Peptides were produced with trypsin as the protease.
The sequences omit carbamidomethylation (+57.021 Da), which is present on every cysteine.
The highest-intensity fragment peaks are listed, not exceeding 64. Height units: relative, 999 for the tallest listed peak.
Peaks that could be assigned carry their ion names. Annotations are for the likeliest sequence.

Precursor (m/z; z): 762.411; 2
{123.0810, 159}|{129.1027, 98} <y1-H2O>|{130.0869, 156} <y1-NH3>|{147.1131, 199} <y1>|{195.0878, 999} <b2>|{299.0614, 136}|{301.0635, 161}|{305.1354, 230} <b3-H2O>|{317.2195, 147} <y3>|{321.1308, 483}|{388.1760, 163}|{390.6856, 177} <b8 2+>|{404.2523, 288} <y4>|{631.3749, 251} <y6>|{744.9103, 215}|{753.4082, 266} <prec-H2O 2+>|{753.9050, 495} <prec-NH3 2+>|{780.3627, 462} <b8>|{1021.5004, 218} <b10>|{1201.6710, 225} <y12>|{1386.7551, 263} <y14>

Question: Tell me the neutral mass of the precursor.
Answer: 1522.807 Da, i.e. (m/z − 1.00728) × 2.

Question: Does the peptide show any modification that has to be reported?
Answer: Nope.

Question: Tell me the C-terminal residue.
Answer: Lysine, symbol K.

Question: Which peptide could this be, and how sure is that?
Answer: HGQGTGELLQVSGIK
Certainty: high, 99%

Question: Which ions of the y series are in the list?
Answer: y1, y3, y4, y6, y12 and y14.

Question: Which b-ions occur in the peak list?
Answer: b2, b8 and b10.

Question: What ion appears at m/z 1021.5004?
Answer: For m/z 1021.5004, the assignment is b10: the first 10 residues (HGQGTGELLQ), charge 1+.